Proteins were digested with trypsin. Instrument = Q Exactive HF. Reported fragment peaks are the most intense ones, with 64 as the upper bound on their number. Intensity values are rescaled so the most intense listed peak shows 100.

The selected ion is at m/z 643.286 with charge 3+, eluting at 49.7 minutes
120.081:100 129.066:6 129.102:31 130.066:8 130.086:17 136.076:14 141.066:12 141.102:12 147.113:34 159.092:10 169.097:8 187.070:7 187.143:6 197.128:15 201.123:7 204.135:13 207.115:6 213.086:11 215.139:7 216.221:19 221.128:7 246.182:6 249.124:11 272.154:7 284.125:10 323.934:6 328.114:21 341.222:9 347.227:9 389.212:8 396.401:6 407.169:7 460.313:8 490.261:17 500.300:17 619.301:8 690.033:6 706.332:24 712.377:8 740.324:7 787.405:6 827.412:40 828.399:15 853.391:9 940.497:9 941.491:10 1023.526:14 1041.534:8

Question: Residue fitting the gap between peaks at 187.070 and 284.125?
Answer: Spacing 97.055 -> proline (P), residue mass 97.053.

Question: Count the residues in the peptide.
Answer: It contains 18 residues.

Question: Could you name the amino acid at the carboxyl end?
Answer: That is lysine (K).

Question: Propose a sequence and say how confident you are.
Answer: ADPDHGFSTFFSETGQGK - very high, 99%

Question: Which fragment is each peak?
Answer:
147.113  y1
204.135  y2
389.212  y4
490.261  y5
619.301  y6
706.332  y7
853.391  y8
187.070  b2
284.125  b3
129.102  y1-H2O
130.086  y1-NH3
328.114  internal-DPD
407.169  internal-PDHG
120.081  imm(F)

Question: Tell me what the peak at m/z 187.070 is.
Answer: The peak at m/z 187.070 is assigned to b2, which represents the first 2 residues (AD), charge 1+.

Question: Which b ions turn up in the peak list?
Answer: b2 and b3.

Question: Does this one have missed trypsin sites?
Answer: Missed cleavages: none.

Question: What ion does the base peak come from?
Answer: Ion imm(F) is the peak at m/z 120.081: the immonium ion of phenylalanine.